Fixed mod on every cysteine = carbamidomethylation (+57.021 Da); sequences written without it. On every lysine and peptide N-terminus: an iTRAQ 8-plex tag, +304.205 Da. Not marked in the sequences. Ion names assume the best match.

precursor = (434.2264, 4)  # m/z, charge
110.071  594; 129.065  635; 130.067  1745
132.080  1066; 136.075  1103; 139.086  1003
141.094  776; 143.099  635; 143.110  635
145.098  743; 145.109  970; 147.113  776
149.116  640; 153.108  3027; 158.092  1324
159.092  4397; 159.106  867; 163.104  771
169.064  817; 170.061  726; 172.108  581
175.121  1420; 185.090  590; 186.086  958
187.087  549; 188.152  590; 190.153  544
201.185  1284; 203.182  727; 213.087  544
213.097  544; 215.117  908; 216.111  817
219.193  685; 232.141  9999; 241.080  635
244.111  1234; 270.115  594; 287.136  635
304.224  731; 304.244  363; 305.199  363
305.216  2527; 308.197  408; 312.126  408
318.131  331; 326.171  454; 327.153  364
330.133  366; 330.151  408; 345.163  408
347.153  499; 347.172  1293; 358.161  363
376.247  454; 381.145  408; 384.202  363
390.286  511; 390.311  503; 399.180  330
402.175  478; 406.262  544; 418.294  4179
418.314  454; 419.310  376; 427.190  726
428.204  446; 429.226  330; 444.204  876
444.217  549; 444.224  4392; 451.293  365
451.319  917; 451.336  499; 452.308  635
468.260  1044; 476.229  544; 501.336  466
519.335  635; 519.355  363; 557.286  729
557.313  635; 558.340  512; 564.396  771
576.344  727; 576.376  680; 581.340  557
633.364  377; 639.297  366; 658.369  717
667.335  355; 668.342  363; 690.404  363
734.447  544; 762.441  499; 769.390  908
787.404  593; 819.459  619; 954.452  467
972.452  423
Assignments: 232.14 y2, 159.09 immonium W, 418.29 b1, 175.12 y1, 158.09 y1-NH3, 347.17 y3, 769.39 y7-H2O, 215.12 y2-NH3, 427.19 y4-NH3, 576.38 b3, 519.34 b2, 557.31 y5, 819.46 b5, 787.40 y7, 444.22 y4, 734.45 a4, 762.44 b4, 402.18 int TGWG, 954.45 y9-H2O, 501.34 b2-H2O, 326.17 int LPD
Peptide call: ITGWGQETLPDGR [99%]
Modified residues: only the fixed ones
Molecular formula: C69[13C]7H120N21[15N]O24
Calculated mass: 1732.9051 Da
Mass error: -16.5 ppm
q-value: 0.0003
Protein's organism: Felis catus
Measured neutral mass: 1732.876 Da
Stretches of unproven order: E7-T8

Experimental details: This one is from Felis catus. Conditions of this sample: time: 7 days post-infection. Digestion: trypsin. Acquisition was done on TripleTOF 5600.